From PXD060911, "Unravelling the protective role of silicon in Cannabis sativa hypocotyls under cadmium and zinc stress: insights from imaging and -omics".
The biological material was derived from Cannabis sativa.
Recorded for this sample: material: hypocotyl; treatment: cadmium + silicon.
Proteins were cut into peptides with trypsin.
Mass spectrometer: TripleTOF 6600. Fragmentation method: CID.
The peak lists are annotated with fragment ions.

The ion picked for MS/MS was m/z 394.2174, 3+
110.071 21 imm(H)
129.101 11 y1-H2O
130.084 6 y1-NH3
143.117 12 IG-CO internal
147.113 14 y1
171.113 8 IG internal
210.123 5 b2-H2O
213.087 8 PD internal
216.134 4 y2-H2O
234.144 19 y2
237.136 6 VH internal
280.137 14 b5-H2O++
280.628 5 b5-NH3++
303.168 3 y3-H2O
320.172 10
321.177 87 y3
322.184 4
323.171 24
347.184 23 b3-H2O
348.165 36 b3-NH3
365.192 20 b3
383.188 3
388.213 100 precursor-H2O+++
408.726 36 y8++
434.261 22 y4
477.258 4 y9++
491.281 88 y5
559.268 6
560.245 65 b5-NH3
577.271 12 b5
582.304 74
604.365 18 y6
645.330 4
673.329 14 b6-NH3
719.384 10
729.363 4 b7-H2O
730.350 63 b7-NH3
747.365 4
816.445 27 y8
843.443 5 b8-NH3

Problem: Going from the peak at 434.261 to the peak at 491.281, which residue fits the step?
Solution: The gap equals 57.020 and corresponds to glycine (G), which has a residue mass of 57.021.

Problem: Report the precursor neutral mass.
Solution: 1179.630 Da, i.e. (m/z − 1.00728) × 3.

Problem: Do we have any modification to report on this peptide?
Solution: No, there is none to report.

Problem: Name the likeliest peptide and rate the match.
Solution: QVHPDIGISSK, probability 99%

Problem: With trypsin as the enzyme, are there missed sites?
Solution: None present.

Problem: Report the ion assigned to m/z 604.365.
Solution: That peak, m/z 604.365, is y6: the last 6 residues (IGISSK), charge 1+.